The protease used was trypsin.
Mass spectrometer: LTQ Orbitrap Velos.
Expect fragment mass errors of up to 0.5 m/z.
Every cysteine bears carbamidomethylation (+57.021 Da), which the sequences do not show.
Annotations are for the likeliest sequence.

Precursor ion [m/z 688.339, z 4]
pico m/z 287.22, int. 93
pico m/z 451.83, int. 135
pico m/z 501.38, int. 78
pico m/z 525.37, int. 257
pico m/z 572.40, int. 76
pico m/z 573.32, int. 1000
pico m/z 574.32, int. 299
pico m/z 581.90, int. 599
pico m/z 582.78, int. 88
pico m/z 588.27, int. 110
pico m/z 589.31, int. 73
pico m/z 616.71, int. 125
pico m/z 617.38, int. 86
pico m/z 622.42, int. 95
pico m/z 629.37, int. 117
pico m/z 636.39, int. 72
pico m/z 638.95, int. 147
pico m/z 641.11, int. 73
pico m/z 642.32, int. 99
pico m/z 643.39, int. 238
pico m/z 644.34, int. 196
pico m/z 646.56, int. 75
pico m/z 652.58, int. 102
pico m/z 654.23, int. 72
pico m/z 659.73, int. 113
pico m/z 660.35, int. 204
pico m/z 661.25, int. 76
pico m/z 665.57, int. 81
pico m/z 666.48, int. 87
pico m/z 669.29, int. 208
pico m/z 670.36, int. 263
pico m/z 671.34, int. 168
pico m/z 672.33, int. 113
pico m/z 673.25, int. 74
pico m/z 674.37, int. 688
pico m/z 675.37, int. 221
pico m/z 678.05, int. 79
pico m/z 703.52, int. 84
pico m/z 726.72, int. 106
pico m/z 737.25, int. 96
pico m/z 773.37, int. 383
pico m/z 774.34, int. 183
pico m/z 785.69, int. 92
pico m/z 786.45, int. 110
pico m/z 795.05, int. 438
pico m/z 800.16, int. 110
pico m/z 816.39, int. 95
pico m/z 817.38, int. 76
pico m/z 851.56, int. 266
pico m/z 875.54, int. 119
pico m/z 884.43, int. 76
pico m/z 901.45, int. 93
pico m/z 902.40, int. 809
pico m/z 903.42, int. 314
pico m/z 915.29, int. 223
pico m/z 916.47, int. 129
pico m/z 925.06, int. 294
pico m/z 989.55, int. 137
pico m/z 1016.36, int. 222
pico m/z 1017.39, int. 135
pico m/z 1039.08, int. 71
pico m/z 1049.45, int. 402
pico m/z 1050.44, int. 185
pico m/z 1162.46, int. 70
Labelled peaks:
y5	573.32
y5^2+	287.22
y6	674.37
y9^2+	501.38
y11^2+	622.42
y13^2+	737.25
y14^2+	795.05
y15^2+	851.56
b6	660.35
b9	1049.45
b10	1162.46
b10^2+	581.90
b15^2+	875.54
b18^2+	1039.08
b6-H2O	642.32
y8^2+ or b8^2+	451.83
b7 or y7	773.37
b8 or y8	902.40
y16^2+ or b16^2+	925.06
b17^2+ or y17^2+	989.55
y5 isotope	574.32
b6 isotope	661.25
y6 isotope	675.37
b9 isotope	1050.44
Suggested sequence: MSLEQALEFIDDDELVEVTPTSIR (prob. 99%)
Mods: none
Monoisotopic mass: 2749.3368 Da
Precursor neutral mass: 2749.327 Da
Stretches of unproven order: M1-A6, L7-F9, E14-L15, V16-V18, P20-R24